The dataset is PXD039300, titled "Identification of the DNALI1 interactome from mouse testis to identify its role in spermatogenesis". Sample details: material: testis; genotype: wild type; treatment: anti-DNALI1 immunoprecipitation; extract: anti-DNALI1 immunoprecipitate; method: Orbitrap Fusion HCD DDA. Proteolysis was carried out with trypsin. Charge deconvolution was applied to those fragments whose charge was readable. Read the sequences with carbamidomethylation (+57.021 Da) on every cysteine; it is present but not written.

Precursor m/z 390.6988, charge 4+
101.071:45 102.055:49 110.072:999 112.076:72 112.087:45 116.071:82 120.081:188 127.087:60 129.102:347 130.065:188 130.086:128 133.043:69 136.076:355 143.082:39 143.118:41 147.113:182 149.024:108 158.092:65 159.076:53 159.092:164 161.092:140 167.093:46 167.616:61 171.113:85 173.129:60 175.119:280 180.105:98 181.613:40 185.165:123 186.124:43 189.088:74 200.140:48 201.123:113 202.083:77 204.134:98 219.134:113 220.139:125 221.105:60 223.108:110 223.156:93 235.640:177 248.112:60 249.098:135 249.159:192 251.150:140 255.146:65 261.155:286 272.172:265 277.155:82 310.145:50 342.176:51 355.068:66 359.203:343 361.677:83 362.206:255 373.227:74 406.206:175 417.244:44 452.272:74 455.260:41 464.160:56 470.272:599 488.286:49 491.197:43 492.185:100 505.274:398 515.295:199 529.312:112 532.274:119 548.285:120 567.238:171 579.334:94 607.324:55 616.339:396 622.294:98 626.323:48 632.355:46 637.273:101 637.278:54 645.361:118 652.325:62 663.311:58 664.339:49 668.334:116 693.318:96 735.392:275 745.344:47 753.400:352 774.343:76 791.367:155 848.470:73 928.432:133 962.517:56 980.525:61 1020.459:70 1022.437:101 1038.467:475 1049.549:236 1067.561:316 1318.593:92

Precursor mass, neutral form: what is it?
1558.766 Da, obtained as 4 × (m/z − 1.00728).

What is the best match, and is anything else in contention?
* KIHCDLEGHPTPR, confident, 99%

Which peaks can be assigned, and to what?
110.072 immonium H
470.272 y4
175.119 y1
272.172 y2
235.640 y4++
1318.593 y11
133.043 immonium C(cam)
158.092 y1-NH3
255.146 y2-NH3
127.087 b3+++
637.278 b5-NH3
102.055 immonium E
112.087 immonium R-NH3
181.613 b3-NH3++

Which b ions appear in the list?
b3.

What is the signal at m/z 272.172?
Peak m/z 272.172 -> y2: the last 2 residues (PR), charge 1+.

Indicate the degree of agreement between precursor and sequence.
The computed m/z is 390.6991; the error is therefore -0.9 ppm.

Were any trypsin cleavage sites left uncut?
Total missed: 1 (after K1).